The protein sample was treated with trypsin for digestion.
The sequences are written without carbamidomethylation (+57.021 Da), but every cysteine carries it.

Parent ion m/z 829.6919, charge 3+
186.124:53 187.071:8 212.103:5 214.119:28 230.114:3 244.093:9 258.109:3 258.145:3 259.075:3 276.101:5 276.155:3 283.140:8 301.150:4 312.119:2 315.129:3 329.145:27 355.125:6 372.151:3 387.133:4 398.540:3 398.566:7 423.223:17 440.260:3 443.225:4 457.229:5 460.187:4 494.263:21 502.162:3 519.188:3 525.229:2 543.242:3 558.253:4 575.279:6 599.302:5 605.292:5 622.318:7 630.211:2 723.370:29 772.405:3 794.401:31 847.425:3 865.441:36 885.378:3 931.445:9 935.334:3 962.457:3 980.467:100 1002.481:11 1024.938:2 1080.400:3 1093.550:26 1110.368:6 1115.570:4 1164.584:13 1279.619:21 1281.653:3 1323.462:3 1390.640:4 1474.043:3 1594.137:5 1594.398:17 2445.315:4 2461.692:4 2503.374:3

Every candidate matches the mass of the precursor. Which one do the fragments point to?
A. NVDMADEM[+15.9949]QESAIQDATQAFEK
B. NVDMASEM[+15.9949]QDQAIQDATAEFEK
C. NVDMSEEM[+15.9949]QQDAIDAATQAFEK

(C)

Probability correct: 95%
Assignments: 980.47 (y9) | 186.12 (a2) | 865.44 (y8) | 794.40 (y7) | 723.37 (y6) | 214.12 (b2) | 329.15 (b3) | 1093.55 (y10) | 1279.62 (y12) | 494.26 (y4) | 423.22 (y3) | 1164.58 (y11) | 244.09 (int QD) | 187.07 (int DA) | 622.32 (y5) | 212.10 (int TQ-H2O) | 605.29 (y5-NH3) | 276.10 (int M[+15.9949]Q) | 301.15 (a3) | 460.19 (b4) | 1390.64 (y13-NH3) | 962.46 (y9-H2O) | 276.16 (y2) | 372.15 (int QQD) | 230.11 (int TQ) | 519.19 (int M[+15.9949]QQD) | 258.15 (y2-H2O) | 315.13 (int QDA) | 1080.40 (b9) | 847.43 (y8-H2O) | 258.11 (int DAA) | 312.12 (b3-NH3)